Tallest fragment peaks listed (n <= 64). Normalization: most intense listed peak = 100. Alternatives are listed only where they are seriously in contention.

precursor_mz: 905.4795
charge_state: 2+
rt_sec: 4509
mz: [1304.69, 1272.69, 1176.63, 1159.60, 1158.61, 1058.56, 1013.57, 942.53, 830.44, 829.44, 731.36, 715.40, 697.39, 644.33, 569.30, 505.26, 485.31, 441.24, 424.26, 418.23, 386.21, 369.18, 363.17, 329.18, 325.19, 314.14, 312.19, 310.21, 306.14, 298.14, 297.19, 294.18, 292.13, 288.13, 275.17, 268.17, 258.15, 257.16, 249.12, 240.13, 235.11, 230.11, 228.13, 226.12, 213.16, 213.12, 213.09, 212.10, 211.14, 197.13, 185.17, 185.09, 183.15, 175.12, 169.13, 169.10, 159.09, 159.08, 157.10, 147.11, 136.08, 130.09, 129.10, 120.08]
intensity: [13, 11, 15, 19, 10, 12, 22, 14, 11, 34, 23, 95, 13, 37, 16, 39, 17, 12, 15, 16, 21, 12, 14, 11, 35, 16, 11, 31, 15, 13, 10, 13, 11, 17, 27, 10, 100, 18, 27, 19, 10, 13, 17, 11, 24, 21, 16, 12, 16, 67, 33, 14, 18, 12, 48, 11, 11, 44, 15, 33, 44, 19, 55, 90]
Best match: TGVFTGAYAINPLTEQK [0.90]
Modifications: none
Formula: C82H128N20O26
Theoretical neutral mass: 1808.9309 Da
Mass error: +7.5 ppm
Share of listed intensity explained: 61%
Backbone bonds with an ion: 11 of 16
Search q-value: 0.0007
Source protein: Leucine--tRNA ligase (leuS, Q73K81)
Location: 309-325
Organism: Treponema denticola
Observed mass: 1808.944 Da
Marked peaks:
120.08,imm. F
129.10,y_1-H2O
130.09,y_1-NH3
136.08,imm. Y
147.11,y_1
159.08,b_2
183.15,int(PL-CO)
211.14,int(PL)
212.10,int(NP)
230.11,int(TGA)
235.11,int(AY)
240.13,b_3-H2O
249.12,int(FT)
257.16,y_2-H2O
258.15,b_3
275.17,y_2
288.13,int(FTG-H2O)
292.13,int(GAY)
294.18,int(PLT-H2O)
306.14,int(FTG)
312.19,int(PLT)
363.17,int(GAYA)
386.21,y_3-H2O
441.24,int(PLTE)
505.26,y_4
569.30,int(PLTEQ)
697.39,y_6-H2O
715.40,y_6
829.44,y_7
942.53,y_8
1013.57,y_9
1159.60,y_10-NH3
1176.63,y_10
1304.69,y_12
Probably mixed in: VGAPVILTGGIVSPEAAEK (2+, m/z 904.52): b_2 157.10, b_3 228.13, b_4 325.19, y_4 418.23, b_5 424.26, y_6 644.33, y_7 731.36, y_12 1158.61

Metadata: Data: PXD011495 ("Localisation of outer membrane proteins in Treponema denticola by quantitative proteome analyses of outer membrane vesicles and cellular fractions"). Source organism: Treponema denticola ATCC 35405. Experimental condition: strain: ATCC 35405. The proteins underwent trypsin digestion. The instrument in this experiment was Q Exactive; ions were fragmented by HCD.